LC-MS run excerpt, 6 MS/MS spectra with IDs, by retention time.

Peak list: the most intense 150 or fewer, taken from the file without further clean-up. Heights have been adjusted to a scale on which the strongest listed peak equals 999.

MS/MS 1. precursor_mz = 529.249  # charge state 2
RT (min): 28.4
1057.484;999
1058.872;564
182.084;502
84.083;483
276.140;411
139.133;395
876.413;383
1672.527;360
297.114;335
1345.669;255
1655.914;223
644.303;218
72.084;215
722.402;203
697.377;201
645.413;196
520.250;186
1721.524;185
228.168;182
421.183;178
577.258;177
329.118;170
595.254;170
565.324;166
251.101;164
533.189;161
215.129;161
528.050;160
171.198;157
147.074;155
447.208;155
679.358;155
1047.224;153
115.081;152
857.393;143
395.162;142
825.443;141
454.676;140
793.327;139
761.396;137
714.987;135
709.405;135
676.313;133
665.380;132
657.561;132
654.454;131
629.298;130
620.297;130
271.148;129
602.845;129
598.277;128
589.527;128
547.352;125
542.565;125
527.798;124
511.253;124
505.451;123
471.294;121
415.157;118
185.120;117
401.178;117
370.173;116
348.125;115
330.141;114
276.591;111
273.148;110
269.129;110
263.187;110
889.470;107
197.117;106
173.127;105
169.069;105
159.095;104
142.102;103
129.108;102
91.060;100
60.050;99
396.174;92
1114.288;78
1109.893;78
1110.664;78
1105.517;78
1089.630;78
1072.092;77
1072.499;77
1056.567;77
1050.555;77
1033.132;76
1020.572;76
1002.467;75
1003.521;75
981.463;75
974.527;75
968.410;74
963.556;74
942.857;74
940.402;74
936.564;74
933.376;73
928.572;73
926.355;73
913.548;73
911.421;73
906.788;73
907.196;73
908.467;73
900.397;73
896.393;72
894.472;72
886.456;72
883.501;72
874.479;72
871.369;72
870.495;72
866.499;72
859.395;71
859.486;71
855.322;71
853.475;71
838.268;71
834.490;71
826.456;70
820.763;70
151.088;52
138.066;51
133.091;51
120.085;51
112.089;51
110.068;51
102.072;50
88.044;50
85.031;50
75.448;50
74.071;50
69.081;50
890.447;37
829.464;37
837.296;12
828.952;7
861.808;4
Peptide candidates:
* AEM(ox)KSVVDY (probable, 90%)
Intensity explained: 13%
Order not fixed by the main ion series: A1-E2, K4-V6
Peaks accounted for: 72.084 -> V immonium | 182.084 -> y1 | 297.114 -> y2 | 348.125 -> b3 | 396.174 -> y3 | 520.250 -> p-H2O^2 | 644.303 -> b6-H2O | 761.396 -> b7 | 857.393 -> y7 | 859.395 -> b8-NH3 | 876.413 -> b8

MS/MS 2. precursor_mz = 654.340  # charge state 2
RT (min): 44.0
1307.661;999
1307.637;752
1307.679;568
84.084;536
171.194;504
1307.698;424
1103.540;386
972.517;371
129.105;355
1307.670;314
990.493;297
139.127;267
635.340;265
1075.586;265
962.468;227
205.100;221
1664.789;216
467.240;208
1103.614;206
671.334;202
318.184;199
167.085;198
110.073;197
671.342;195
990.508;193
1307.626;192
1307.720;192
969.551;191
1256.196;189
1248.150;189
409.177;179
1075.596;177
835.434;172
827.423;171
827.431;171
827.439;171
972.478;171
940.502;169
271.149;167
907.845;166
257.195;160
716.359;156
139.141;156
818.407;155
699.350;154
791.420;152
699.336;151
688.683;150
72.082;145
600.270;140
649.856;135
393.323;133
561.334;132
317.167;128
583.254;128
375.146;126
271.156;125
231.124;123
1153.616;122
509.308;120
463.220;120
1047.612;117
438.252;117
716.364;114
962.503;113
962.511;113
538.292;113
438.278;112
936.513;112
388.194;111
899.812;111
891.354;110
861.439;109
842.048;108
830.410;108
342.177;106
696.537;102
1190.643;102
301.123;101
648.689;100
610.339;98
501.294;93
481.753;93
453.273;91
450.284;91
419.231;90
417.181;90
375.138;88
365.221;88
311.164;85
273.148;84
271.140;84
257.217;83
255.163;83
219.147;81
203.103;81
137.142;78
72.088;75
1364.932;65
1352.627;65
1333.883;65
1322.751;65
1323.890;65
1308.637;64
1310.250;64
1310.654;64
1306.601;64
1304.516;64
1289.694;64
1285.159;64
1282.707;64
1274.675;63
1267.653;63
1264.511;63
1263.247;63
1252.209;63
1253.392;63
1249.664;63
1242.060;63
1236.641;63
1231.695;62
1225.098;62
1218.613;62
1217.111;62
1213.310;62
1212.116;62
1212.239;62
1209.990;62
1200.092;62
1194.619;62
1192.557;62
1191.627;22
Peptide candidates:
* DEQRAVKYLW (probable, 90%)
Intensity explained: 11%
Order not fixed by the main ion series: D1-A5
Peaks accounted for: 72.082 -> V immonium | 205.100 -> y1 | 318.184 -> y2 | 583.254 -> b5-NH3 | 600.270 -> b5 | 671.342 -> a6 | 699.336 -> b6 | 827.439 -> b7 | 962.503 -> a8 | 972.478 -> b8-H2O | 990.493 -> b8 | 1307.670 -> p

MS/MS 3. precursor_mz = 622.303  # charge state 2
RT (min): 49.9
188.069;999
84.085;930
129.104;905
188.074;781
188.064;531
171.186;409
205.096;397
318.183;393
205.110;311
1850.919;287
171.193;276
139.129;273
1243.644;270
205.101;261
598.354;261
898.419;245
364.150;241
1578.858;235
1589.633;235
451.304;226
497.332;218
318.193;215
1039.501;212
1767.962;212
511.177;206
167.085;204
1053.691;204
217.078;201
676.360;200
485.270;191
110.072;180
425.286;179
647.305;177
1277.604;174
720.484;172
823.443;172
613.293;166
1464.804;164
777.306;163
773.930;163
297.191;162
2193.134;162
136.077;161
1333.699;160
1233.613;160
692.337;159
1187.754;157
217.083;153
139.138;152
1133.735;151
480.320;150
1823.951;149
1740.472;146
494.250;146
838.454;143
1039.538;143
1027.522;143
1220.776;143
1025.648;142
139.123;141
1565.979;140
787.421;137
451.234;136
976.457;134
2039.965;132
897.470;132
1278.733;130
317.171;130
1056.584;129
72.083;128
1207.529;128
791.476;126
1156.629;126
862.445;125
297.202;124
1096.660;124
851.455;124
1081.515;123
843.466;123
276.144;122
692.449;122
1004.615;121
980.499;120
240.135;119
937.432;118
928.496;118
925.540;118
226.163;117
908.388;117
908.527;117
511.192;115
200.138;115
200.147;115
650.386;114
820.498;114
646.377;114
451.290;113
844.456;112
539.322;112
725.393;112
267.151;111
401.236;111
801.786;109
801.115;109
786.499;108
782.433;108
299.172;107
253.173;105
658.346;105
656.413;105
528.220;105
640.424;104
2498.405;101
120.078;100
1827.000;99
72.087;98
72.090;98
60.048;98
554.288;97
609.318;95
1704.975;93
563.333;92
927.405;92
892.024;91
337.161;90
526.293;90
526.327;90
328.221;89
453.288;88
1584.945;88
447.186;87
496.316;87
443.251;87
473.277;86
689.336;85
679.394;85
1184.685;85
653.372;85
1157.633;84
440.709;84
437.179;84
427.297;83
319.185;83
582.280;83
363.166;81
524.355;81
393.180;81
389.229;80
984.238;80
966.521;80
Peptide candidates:
* SEFM(ox)KSSILW (probable, 90%)
Intensity explained: 9%
Order not fixed by the main ion series: S1-E2, K5-I8
Peaks accounted for: 120.078 -> F immonium | 205.096 -> y1 | 217.083 -> b2 | 318.183 -> y2 | 319.185 -> y2 isotope | 364.150 -> b3 | 447.186 -> b4-CH4SO | 511.192 -> b4 | 613.293 -> p-H2O^2 | 862.445 -> y7-H2O | 1027.522 -> y8 | 1039.501 -> b9

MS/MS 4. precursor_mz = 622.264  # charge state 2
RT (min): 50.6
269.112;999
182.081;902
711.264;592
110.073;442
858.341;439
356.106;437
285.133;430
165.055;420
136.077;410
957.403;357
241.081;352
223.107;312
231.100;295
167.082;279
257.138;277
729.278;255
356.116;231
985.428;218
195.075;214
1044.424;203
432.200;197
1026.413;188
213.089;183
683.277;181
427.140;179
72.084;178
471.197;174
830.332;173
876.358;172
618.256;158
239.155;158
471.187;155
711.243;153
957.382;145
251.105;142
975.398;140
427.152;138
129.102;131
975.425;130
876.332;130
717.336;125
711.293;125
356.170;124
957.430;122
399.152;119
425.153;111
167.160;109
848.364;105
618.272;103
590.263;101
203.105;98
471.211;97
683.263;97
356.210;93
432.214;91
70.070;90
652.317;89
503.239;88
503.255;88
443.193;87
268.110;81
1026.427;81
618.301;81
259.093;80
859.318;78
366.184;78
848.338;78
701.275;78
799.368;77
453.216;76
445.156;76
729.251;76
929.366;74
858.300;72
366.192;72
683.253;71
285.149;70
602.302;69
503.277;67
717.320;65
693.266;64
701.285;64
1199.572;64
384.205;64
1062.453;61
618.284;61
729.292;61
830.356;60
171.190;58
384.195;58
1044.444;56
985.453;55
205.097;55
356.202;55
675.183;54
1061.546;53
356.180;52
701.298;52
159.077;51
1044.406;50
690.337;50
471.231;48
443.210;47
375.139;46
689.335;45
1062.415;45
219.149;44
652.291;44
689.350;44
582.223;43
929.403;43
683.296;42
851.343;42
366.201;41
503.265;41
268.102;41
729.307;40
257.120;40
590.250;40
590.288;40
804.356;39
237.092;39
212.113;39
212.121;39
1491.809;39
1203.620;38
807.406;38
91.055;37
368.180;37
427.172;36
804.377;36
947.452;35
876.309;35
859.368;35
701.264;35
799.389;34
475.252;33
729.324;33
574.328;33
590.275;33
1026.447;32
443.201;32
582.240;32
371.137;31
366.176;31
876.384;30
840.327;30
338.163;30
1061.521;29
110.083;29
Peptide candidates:
* EEDAFHFVSY (confident, 99%)
Intensity explained: 45%
Order not fixed by the main ion series: D3-A4
Peaks accounted for: 110.073 -> H immonium | 136.077 -> Y immonium | 182.081 -> y1 | 231.100 -> a2 | 241.081 -> b2-H2O | 251.105 -> y2-H2O | 257.138 -> FH-CO internal | 259.093 -> b2 | 269.112 -> y2 | 285.133 -> FH internal | 356.106 -> b3-H2O | 356.170 -> AFH internal | 368.180 -> y3 | 384.205 -> HFV internal | 427.140 -> b4-H2O | 432.200 -> FHF internal | 445.156 -> b4 | 471.197 -> DAFH internal | 503.239 -> AFHF internal | 652.317 -> y5 | 701.285 -> a6 | 711.264 -> b6-H2O | 729.278 -> b6 | 799.368 -> y6 | 858.341 -> b7-H2O | 876.358 -> b7 | 957.403 -> b8-H2O | 975.425 -> b8 | 985.453 -> y8 | 1044.444 -> b9-H2O | 1062.453 -> b9

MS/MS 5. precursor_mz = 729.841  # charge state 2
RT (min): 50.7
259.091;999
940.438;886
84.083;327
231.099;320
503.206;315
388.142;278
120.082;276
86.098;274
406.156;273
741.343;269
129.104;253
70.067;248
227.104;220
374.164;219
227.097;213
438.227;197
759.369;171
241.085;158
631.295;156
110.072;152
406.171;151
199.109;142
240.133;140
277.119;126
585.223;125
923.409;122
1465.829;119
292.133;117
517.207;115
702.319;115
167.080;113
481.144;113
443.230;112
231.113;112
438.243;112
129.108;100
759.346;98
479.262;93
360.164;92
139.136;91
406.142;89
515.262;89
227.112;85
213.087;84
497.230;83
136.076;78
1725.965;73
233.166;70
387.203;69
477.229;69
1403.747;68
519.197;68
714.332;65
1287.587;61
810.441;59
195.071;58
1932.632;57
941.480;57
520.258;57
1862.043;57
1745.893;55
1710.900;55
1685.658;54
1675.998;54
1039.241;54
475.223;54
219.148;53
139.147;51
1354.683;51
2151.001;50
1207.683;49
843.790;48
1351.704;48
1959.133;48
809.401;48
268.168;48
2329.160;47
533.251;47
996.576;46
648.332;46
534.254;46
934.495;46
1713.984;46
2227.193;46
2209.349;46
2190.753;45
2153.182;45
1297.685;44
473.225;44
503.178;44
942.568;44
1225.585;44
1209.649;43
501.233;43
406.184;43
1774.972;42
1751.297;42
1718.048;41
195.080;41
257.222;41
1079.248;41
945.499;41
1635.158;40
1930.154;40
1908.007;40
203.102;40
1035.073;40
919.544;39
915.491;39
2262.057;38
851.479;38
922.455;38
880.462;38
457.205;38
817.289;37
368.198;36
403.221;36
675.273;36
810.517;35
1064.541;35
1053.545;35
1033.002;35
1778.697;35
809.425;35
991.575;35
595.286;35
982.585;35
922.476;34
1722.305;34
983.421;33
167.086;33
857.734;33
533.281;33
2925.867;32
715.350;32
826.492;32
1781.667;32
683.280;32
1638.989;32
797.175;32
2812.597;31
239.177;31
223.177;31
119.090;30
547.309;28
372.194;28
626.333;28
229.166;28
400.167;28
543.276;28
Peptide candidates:
* EEFIPEFEKQY (confident, 99%)
Intensity explained: 35%
Order not fixed by the main ion series: P5-E6, F7-E8, K9-Y11
Peaks accounted for: 70.067 -> P immonium | 86.098 -> L/I immonium | 120.082 -> F immonium | 136.076 -> Y immonium | 231.099 -> a2 | 241.085 -> b2-H2O | 259.091 -> b2 | 374.164 -> PEF internal | 388.142 -> b3-H2O | 406.156 -> b3 | 438.227 -> y3 | 501.233 -> b4-H2O | 503.206 -> PEFE internal | 714.332 -> y5 | 923.409 -> y7-NH3 | 940.438 -> y7

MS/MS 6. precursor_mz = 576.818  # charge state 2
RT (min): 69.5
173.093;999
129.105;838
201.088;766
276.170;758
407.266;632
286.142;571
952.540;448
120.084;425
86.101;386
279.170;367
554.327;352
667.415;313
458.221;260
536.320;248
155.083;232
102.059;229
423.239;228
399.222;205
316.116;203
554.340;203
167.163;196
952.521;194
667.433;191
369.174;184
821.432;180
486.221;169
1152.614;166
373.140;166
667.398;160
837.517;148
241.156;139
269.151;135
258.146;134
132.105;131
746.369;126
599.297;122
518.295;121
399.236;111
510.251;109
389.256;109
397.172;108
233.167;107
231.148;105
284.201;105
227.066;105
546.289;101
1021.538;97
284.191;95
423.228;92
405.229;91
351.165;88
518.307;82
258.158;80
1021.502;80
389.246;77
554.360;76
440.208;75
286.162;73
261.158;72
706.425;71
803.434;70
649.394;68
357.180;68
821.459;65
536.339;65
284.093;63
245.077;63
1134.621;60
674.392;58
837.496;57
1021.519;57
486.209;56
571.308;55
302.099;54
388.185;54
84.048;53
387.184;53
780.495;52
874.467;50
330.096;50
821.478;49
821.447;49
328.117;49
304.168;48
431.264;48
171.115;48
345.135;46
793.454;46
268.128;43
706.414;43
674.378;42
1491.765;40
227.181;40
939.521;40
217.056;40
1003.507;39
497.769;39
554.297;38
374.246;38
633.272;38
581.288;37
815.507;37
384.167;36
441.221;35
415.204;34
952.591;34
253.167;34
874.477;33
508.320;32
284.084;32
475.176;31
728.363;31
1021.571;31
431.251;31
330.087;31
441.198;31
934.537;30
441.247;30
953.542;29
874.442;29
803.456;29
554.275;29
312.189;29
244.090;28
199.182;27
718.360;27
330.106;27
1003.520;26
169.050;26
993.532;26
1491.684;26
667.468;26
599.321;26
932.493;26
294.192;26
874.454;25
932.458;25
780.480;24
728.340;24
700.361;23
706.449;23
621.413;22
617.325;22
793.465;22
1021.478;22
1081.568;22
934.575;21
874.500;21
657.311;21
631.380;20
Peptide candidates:
* AEDGLLFKFL (confident, 99%)
Intensity explained: 41%
Order not fixed by the main ion series: A1-E2
Peaks accounted for: 173.093 -> a2 | 201.088 -> b2 | 261.158 -> y2-H2O | 279.170 -> y2 | 286.142 -> DGL internal | 302.099 -> EDG internal | 316.116 -> b3 | 373.140 -> b4 | 374.246 -> LLF internal | 389.256 -> y3-H2O | 399.222 -> DGLL internal | 407.266 -> y3 | 423.239 -> FKF internal | 431.264 -> GLLF internal | 458.221 -> a5 | 486.221 -> b5 | 536.320 -> y4-H2O | 554.340 -> y4 | 571.308 -> a6 | 581.288 -> b6-H2O | 599.297 -> b6 | 667.415 -> y5 | 728.363 -> b7-H2O | 746.369 -> b7 | 780.495 -> y6 | 837.517 -> y7 | 874.467 -> b8 | 934.537 -> y8-H2O | 952.540 -> y8 | 953.542 -> y8 isotope | 1003.507 -> b9-H2O | 1021.538 -> b9

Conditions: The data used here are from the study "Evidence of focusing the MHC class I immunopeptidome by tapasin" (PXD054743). This one is from Homo sapiens. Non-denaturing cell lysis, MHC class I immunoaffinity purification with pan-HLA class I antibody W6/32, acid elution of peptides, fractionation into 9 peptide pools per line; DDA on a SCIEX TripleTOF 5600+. The sample: strain: LCL 721.220; material: B-lymphoblast cell line; genotype: HLA-B*44:02 with tapasin; extract: MHC class I immunoaffinity purified peptides, acid eluted; fraction: 2. No digest: the peptides were measured without adding a protease. Recorded on TripleTOF 5600.